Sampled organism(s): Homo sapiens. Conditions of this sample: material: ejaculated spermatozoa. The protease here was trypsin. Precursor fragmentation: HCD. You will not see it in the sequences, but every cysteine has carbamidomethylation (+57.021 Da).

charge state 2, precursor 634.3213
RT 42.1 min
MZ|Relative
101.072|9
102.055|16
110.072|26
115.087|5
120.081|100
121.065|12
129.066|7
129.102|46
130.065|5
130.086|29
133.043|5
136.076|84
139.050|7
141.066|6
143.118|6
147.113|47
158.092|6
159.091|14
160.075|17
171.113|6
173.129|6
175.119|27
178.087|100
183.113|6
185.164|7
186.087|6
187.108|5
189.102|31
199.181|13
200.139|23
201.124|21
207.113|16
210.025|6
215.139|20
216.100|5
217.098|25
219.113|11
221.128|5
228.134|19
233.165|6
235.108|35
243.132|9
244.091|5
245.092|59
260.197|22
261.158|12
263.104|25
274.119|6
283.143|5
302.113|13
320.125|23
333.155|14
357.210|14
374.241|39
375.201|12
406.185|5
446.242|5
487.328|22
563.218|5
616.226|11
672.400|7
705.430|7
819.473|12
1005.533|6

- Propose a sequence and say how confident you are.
  1. [+42.0106]-YGGENAFINIK (0.99)

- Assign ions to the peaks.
  102.055 = imm. E, 120.081 = imm. F, 129.102 = y1-18, 130.086 = y1-17, 136.076 = imm. Y, 147.113 = y1, 158.092 = internal NA-28, 178.087 = a1, 186.087 = internal NA, 200.139 = internal IN-28, 216.100 = internal EN-28, 219.113 = internal AF, 228.134 = internal IN, 233.165 = internal FI-28, 235.108 = a2, 244.091 = internal EN, 245.092 = b2-18, 260.197 = y2, 261.158 = internal FI, 263.104 = b2, 302.113 = b3-18, 320.125 = b3, 333.155 = internal NAF, 357.210 = y3-17, 374.241 = y3, 375.201 = internal FIN, 446.242 = internal NAFI, 487.328 = y4, 563.218 = b5, 705.430 = y6, 819.473 = y7, 1005.533 = y9